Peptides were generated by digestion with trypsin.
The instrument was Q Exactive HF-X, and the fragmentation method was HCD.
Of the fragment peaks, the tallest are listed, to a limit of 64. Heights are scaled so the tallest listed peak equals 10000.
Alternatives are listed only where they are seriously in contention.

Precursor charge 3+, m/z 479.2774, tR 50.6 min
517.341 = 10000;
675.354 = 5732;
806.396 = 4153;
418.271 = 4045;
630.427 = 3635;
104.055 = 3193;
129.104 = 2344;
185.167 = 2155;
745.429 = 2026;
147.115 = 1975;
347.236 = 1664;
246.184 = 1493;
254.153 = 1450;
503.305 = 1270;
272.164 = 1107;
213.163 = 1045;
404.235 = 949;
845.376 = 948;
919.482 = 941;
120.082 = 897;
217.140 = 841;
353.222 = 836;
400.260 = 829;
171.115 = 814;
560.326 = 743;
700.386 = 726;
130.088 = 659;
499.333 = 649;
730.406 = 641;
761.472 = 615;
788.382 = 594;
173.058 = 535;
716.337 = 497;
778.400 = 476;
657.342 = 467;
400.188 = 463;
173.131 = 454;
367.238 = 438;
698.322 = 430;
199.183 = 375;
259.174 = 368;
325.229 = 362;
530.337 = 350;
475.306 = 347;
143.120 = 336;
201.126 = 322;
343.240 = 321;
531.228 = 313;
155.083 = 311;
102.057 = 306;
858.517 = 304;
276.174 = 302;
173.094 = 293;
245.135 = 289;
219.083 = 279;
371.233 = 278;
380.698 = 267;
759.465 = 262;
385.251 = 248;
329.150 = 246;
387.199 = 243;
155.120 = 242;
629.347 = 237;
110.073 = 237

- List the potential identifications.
  KFAGVGDMIVATVK
Confidence: secure
Close rivals: n/a

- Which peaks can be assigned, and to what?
  147.115 y1, 246.184 y2, 347.236 y3, 418.271 y4, 517.341 y5, 259.174 y5^2, 630.427 y6, 761.472 y7, 276.174 b2, 404.235 b4, 503.305 b5, 560.326 b6, 675.354 b7, 806.396 b8, 919.482 b9, 129.104 y1-H2O, 130.088 y1-NH3, 400.260 y4-H2O, 201.126 y4-NH3^2, 499.333 y5-H2O, 657.342 b7-H2O, 788.382 b8-H2O, 475.306 a5, 778.400 a8, 143.120 internal VA-CO, 155.083 internal AT-H2O, 171.115 internal VA, 173.058 internal GD, 173.094 internal AT, 185.167 internal IV-CO, 213.163 internal IV, 217.140 internal MI-CO, 245.135 internal MI, 254.153 internal VAT-H2O, 272.164 internal VAT, 329.150 internal GVGD, 371.233 internal VATV, 385.251 internal IVAT, 104.055 imm M, 120.082 imm F

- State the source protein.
  Large ribosomal subunit protein uL14 (rplN, A0AB35G093, Leuconostoc gelidum), residues 31 to 44.

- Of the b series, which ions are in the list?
  b2, b4, b5, b6, b7, b8 and b9.

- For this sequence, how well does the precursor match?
  The theoretical value, m/z 479.2708, yields a relative error of +13.8 ppm.

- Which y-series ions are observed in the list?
  y1, y2, y3, y4, y5, y6 and y7.